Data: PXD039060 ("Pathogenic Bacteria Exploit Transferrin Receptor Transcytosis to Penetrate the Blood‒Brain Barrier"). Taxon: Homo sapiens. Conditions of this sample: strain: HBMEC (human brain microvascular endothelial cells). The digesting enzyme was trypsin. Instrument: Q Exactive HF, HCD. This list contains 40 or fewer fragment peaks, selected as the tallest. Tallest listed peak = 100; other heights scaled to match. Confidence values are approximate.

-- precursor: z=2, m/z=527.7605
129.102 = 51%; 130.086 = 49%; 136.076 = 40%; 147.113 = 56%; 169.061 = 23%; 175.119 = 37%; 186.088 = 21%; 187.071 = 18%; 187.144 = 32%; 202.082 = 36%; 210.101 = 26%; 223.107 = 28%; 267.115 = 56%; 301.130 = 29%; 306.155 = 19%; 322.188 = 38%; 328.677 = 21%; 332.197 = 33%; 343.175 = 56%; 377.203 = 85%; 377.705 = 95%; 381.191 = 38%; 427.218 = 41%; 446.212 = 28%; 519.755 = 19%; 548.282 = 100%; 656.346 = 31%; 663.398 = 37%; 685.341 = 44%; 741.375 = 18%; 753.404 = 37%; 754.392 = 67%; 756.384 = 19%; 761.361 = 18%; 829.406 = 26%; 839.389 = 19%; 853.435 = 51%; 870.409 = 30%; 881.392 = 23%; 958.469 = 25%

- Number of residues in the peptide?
  9 residues.

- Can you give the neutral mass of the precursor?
  By the relation M = (m/z − 1.00728) × 2, M is 1053.506 Da.

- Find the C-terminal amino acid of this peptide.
  That is arginine (R).

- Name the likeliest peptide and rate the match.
  SNPAHPEFR
Confidence in the match: 99%
Not ruled out: none in contention

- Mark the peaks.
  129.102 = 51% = unknown; 130.086 = 49% = unknown; 136.076 = 40% = unknown; 147.113 = 56% = unknown; 169.061 = 23% = unknown; 175.119 = 37% = y1; 186.088 = 21% = unknown; 187.071 = 18% = unknown; 187.144 = 32% = unknown; 202.082 = 36% = b2; 210.101 = 26% = unknown; 223.107 = 28% = unknown; 267.115 = 56% = unknown; 301.130 = 29% = unknown; 306.155 = 19% = int PAH; 322.188 = 38% = y2; 328.677 = 21% = unknown; 332.197 = 33% = unknown; 343.175 = 56% = y5^2+; 377.203 = 85% = unknown; 377.705 = 95% = unknown; 381.191 = 38% = unknown; 427.218 = 41% = y7^2+; 446.212 = 28% = unknown; 519.755 = 19% = unknown; 548.282 = 100% = y4; 656.346 = 31% = unknown; 663.398 = 37% = unknown; 685.341 = 44% = y5; 741.375 = 18% = unknown; 753.404 = 37% = unknown; 754.392 = 67% = unknown; 756.384 = 19% = y6; 761.361 = 18% = unknown; 829.406 = 26% = unknown; 839.389 = 19% = unknown; 853.435 = 51% = y7; 870.409 = 30% = unknown; 881.392 = 23% = unknown; 958.469 = 25% = unknown

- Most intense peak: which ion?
  The peak at m/z 548.282 belongs to y4, i.e. the last 4 residues (PEFR), charge 1+.

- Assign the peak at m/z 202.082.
  The ion observed at m/z 202.082 is b2. It represents the first 2 residues (SN), charge 1+.

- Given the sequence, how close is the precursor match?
  +6.9 ppm, based on a calculated m/z of 527.7569.

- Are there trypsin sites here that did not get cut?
  No missed sites.